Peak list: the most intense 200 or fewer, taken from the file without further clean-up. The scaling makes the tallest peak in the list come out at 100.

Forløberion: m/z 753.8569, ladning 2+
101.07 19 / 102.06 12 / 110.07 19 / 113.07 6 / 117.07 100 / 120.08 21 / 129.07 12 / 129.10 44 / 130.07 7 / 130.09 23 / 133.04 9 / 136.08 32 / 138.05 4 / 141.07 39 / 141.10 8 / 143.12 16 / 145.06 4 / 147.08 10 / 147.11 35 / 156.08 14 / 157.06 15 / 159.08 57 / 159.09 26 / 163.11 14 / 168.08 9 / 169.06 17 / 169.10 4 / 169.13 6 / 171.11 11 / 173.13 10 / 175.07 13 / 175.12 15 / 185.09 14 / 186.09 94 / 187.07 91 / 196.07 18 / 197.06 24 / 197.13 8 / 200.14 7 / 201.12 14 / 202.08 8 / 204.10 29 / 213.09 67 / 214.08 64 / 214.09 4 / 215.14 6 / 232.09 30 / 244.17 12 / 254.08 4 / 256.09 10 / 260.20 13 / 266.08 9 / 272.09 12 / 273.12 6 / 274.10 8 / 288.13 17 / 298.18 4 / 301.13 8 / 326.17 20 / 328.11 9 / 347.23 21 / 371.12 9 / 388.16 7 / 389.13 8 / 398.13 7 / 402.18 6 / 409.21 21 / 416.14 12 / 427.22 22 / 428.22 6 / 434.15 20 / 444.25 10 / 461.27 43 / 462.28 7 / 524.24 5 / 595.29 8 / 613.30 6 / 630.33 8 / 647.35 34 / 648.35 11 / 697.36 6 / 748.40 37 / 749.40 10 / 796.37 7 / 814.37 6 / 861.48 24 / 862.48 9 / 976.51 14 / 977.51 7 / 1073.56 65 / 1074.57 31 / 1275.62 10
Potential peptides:
- (cam)-SSSDPDLTWNSLK - high, 90%
Elemental formula: C64H99N17O25; Mass error: -0.4 ppm; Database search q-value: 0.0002; Measured neutral mass: 1505.699 Da
Labelled peaks:
117.07,a1
129.10,y1-H2O
130.09,y1-NH3
145.06,b1
147.11,y1
159.09,imm(W)
204.10,a2
214.08,b2-H2O
232.09,b2
260.20,y2
326.17,internal-PDL
328.11,internal-DPD
347.23,y3
388.16,internal-WNS
402.18,internal-TWN
416.14,b4-H2O
427.22,internal-PDLT
428.22,internal-PDLT M+1
434.15,b4
444.25,y4-NH3
461.27,y4
462.28,y4 M+1
613.30,internal-PDLTW
630.33,y5-NH3
647.35,y5
648.35,y5 M+1
748.40,y6
749.40,y6 M+1
861.48,y7
862.48,y7 M+1
976.51,y8
977.51,y8 M+1
1073.56,y9
1074.57,y9 M+1
1275.62,y11

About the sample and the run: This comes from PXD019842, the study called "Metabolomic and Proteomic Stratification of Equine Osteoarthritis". Species of origin: Equus caballus. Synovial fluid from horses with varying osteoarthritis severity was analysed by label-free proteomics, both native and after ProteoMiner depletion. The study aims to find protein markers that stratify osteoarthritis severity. Recorded for this sample: material: synovial fluid; extract: native (no depletion). The protease here was trypsin. Acquisition was done on Q Exactive.